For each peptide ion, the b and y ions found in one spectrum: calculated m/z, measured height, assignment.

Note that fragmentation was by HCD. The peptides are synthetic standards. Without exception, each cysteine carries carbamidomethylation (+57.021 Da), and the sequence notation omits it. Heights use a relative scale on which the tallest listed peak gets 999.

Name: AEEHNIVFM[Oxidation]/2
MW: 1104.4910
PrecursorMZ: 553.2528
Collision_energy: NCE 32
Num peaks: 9
166.053 999 y1
201.087 17 b2
313.122 508 y2
467.188 93 b4
581.231 391 b5
694.315 484 b6
776.376 45 y6
793.384 325 b7
940.452 65 b8

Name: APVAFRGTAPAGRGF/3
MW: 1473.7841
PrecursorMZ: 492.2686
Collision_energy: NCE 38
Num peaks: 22
166.086 79 y1
169.097 139 b2
223.108 36 y2
268.166 40 b3
302.664 86 y6^2
339.203 6 b4
379.209 7 y3
400.724 13 b8^2
436.230 40 y4
484.769 4 b10^2
495.267 29 y10^2
507.267 98 y5
568.802 104 y11^2
604.320 999 y6
653.854 759 y13^2
675.357 44 y7
702.381 143 y14^2
776.405 15 y8
800.441 28 b8
833.426 70 y9
871.478 16 b9
968.531 8 b10

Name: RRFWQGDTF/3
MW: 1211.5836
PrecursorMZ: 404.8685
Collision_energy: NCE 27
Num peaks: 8
157.108 9 b2^2
166.086 420 y1
267.134 24 y2
323.682 9 b4^2
387.712 54 b5^2
416.222 59 b6^2
473.736 999 b7^2
524.260 224 b8^2

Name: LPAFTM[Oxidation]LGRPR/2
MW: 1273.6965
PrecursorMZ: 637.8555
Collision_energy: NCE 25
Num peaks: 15
175.119 364 y1
211.144 276 b2
272.172 643 y2
282.181 196 b3
373.211 142 y6^2
423.734 99 y7^2
429.250 410 b4
485.294 107 y4
497.269 160 y8^2
532.787 310 y9^2
581.313 999 y10^2
745.414 737 y6
790.417 172 b7
1003.539 569 b9
1100.592 130 b10

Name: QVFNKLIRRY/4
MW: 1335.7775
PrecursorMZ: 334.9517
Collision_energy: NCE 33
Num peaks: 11
182.081 32 y1
247.645 19 y3^2
304.187 350 y4^2
309.174 36 b5^2
338.182 105 y2
360.729 776 y5^2
365.716 144 b6^2
370.557 65 y8^3
424.777 688 y6^2
481.798 999 y7^2
555.333 512 y8^2

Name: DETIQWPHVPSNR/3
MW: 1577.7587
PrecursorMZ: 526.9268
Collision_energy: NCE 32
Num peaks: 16
175.119 258 y1
245.077 421 b2
346.124 145 b3
355.191 248 y6^2
376.194 21 y3
403.717 451 y7^2
473.247 869 y4
496.757 215 y8^2
560.786 181 y9^2
572.315 179 y5
617.328 149 y10^2
667.852 239 y11^2
709.374 132 y6
806.427 999 y7
992.506 145 y8
1120.565 60 y9

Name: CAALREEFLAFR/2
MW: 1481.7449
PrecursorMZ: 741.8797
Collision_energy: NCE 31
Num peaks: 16
175.119 999 y1
232.075 274 b2
303.112 416 b3
415.695 106 b7^2
416.196 112 b4
489.229 86 b8^2
545.771 111 b9^2
653.377 328 y5
701.340 144 b6
782.420 161 y6
830.383 246 b7
911.462 253 y7
977.451 192 b8
1090.535 198 b9
1161.572 357 b10
1308.641 153 b11

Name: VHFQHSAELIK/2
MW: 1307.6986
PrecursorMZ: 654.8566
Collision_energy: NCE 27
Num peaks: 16
147.113 678 y1
237.135 999 b2
260.197 203 y2
384.203 227 b3
468.720 286 b8^2
512.262 129 b4
525.262 440 b9^2
536.793 182 y9^2
581.804 203 b10^2
605.322 830 y10^2
660.393 160 y6
797.452 267 y7
925.510 236 y8
936.432 263 b8
1049.516 242 b9
1072.579 879 y9

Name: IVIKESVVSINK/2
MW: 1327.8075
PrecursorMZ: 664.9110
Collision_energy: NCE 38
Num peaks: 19
147.113 999 y1
213.160 983 b2
261.156 795 y2
326.244 73 b3
374.240 111 y3
454.339 40 b4
461.272 395 y4
502.293 248 y9^2
558.835 47 y10^2
560.340 249 y5
583.381 116 b5
608.369 44 y11^2
659.409 52 y6
670.413 100 b6
746.441 219 y7
769.482 88 b7
875.483 441 y8
1003.578 310 y9
1116.662 180 y10